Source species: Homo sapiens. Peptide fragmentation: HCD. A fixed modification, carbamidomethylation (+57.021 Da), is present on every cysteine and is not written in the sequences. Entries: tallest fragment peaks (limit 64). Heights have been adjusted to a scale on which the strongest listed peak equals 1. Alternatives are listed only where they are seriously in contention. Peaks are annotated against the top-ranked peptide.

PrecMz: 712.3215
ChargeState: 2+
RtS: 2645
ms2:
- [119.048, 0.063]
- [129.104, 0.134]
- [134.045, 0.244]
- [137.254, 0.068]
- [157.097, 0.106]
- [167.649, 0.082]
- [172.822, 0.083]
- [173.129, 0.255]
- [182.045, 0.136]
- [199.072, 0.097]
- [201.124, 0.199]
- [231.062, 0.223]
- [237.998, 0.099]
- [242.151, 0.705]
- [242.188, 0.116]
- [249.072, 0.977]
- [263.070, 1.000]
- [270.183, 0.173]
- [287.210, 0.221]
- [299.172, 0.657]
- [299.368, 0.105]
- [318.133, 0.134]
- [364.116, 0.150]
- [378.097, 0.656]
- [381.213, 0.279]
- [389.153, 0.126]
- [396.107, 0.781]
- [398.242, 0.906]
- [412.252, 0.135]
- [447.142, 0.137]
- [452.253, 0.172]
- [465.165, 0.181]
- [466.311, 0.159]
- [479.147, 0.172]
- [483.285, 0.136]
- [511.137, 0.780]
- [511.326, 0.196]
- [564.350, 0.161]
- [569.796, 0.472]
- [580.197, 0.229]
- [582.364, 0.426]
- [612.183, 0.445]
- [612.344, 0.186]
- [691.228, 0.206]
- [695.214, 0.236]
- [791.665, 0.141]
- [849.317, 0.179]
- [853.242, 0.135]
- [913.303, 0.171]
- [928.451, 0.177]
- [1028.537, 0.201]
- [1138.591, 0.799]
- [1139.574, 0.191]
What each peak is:
134.045: y1+ +D
249.072: y2+ +D
396.107: y3+ +M(ox)
511.137: y4+ +D
612.183: y5+ +T
913.303: y8+ +AET
157.097: b2+ +VG
270.183: b3+ +I
398.242: b4+ +Q
511.326: b5+ +L
582.364: b6+ +A
1028.537: b10+
231.062: y2-H2O+
378.097: y3-H2O+
695.214: y6-H2O+
849.317: y8-CH4SO+
381.213: b4-NH3+
564.350: b6-H2O+
129.104: a2+
242.188: a3+
242.151: IQ internal
263.070: DM(ox) internal
299.172: GIQ internal
318.133: TTD internal
364.116: TDM(ox) internal
465.165: TTDM(ox) internal
479.147: TDM(ox)D internal
Plausible peptides:
1. VGIQLAETTDM(ox)DD 99%
Modifications: oxidation on M11 | Molecular formula: C57H94N14O26S | Mass error: +7.0 ppm | Matched intensity: 68% | Backbone bonds with an ion: 10 of 12 | From protein: Protein FAM200C (FAM200C, Q8IZ13) | Location: 172-184 | Protein's organism: Homo sapiens | Neutral mass: 1422.628 Da | Residues the ladder does not order: V1-G2, E7-T8